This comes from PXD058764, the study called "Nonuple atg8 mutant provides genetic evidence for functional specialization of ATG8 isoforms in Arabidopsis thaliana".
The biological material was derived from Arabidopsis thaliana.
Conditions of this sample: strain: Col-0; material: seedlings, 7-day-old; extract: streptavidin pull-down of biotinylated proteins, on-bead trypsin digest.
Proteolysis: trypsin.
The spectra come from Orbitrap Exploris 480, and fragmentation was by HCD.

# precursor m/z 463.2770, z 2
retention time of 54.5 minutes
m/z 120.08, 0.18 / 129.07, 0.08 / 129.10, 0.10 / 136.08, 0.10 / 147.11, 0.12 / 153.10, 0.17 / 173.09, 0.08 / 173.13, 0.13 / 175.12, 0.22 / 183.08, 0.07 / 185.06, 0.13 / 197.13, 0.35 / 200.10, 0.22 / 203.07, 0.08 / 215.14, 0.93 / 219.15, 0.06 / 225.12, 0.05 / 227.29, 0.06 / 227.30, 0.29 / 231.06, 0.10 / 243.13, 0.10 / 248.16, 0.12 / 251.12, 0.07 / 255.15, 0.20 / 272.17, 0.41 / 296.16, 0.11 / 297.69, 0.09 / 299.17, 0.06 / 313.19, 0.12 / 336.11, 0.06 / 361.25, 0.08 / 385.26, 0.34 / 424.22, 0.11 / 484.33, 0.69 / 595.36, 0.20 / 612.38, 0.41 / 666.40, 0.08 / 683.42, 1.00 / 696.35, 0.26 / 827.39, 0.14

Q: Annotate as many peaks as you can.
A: 175.12 y1 +R, 272.17 y2 +P, 385.26 y3 +L, 484.33 y4 +V, 612.38 y5 +Q, 683.42 y6 +A, 243.13 b2 +EI, 255.15 y2-NH3, 595.36 y5-NH3, 666.40 y6-NH3, 225.12 b2-H2O, 296.16 b3-H2O, 424.22 b4-H2O, 215.14 a2, 200.10 AQ internal, 299.17 AQV internal, 313.19 IAQ internal

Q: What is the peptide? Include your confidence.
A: EIAQVLPR 99%